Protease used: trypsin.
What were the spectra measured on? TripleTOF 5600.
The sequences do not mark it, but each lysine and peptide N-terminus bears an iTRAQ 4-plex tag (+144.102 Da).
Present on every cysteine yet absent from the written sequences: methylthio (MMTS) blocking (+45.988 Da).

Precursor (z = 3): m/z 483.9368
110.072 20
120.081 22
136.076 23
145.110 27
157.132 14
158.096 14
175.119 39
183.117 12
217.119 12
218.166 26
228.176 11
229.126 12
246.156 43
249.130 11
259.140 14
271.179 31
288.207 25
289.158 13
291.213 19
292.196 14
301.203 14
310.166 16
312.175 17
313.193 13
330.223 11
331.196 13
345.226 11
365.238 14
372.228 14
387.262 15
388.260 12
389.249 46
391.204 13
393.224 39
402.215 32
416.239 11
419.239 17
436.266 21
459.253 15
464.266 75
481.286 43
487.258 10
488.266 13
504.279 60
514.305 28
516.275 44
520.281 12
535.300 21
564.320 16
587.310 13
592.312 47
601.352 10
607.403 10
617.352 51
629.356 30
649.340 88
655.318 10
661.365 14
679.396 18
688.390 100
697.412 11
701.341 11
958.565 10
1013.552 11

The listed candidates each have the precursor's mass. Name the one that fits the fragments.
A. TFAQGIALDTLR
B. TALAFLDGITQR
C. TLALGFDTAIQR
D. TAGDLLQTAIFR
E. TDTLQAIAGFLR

A fits best. Matched fragment ions of the b and y series: 11 for A, 2 for B, 2 for C, 3 for D and 3 for E.

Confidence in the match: almost certain, 99%
Matched peaks: 688.39 [y6]; 649.34 [b5]; 464.27 [b3]; 504.28 [y4]; 617.35 [y5]; 592.31 [b4]; 389.25 [y3]; 246.16 [b1]; 175.12 [y1]; 393.22 [b2]; 271.18 [y2-NH3]; 145.11 [cleaved tag]; 218.17 [a1]; 288.21 [y2]; 120.08 [Imm-F]; 436.27 [a3]; 564.32 [a4]; 372.23 [y3-NH3]; 487.26 [y4-NH3]